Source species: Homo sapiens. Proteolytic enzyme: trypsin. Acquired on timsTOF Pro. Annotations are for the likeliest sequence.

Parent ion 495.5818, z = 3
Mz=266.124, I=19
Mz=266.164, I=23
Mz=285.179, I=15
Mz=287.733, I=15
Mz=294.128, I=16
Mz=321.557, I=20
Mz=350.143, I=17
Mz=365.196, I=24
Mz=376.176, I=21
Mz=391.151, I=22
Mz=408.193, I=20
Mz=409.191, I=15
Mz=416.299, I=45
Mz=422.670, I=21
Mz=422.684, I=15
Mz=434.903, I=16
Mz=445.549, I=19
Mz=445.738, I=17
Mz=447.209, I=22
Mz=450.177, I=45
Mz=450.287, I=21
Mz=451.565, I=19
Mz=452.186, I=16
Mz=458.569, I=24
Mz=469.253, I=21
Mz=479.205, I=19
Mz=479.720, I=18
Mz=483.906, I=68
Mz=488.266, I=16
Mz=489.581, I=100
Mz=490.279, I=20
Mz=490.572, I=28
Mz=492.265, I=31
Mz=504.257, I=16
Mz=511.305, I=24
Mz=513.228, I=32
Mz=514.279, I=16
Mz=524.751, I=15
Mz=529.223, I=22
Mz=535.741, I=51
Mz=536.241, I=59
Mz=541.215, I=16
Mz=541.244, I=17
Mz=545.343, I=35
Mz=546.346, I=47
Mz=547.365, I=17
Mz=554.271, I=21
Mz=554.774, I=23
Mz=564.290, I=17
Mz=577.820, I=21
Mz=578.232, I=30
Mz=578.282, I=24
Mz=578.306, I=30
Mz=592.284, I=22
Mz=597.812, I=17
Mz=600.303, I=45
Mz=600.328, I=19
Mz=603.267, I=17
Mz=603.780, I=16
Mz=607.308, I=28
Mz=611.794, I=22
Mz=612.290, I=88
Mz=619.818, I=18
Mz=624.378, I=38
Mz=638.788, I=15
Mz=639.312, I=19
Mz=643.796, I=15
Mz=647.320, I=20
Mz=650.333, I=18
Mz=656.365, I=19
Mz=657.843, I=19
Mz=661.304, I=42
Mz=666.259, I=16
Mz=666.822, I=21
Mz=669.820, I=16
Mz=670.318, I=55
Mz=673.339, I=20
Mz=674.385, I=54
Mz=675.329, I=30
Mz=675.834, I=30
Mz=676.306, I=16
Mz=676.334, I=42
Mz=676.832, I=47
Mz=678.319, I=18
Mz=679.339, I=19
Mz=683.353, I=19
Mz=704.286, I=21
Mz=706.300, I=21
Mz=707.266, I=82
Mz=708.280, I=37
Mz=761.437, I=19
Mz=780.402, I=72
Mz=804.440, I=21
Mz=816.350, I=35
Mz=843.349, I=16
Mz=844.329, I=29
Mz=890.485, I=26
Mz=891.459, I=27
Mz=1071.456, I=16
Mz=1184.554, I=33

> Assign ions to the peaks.
266.164  y2-H2O
365.196  internal-HIN
422.670  b8-NH3++
445.738  y7++
450.177  b5-NH3
452.186  internal-GHQE
479.205  b9-NH3++
489.581  p-H2O+++
511.305  y4
535.741  b10-H2O++
536.241  b10-NH3++
578.232  b6-NH3
578.306  y9++
592.284  b11-H2O++
597.812  y10-H2O++
624.378  y5
650.333  y11++
661.304  b12-NH3++
669.820  b12++
670.318  y12-NH3++
706.300  b7-H2O
707.266  b7-NH3
761.437  y6
843.349  b8-H2O
844.329  b8-NH3
890.485  y7
1071.456  b10-NH3
1184.554  b11-NH3

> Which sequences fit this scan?
QGSGHQEHINIHK 0.99